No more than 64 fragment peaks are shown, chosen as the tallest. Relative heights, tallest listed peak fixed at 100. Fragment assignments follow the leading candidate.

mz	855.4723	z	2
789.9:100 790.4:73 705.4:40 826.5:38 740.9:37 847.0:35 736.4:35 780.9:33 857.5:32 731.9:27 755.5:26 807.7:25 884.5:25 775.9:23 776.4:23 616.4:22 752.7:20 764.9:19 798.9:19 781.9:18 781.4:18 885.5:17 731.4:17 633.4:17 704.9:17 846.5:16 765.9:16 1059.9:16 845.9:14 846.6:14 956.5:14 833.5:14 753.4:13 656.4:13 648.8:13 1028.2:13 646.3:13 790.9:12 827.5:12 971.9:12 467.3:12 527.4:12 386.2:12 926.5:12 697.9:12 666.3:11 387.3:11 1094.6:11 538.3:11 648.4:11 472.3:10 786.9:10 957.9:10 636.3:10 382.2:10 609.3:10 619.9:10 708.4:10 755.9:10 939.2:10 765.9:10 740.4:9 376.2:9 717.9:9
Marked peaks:
472.3 → y5
616.4 → y7 +GS
826.5 → y9 +PL
527.4 → b4
755.5 → b6 +VE
884.5 → b7 +E
1094.6 → b9 +PL
789.9 → b15²⁺
609.3 → b5-NH3
846.5 → precursor-H2O²⁺
827.5 → y9 isotope
885.5 → b7 isotope
Assignment: KRLEVEEPLGSGPSVL (confident)
Formula: C75H128N20O25 | Calculated mass: 1708.9359 Da | Intensity explained: 25% | Protein: Lamin-B2 (LMNB2, Q03252) | Neutral mass: 1708.930 Da | Termini: one end was not made by the enzyme | Order not shown by the fragments: K1-E4, V5-E6, P8-L9, G10-S11, G12-V15

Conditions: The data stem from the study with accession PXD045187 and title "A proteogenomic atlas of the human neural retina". Species of origin: Homo sapiens. Sample details: material: neural retina; clinical group: healthy (no visual impairment). Digestion was done with chymotrypsin. Which instrument? timsTOF Pro 2. Low-resolution MS/MS; allow 0.5 m/z on fragment masses.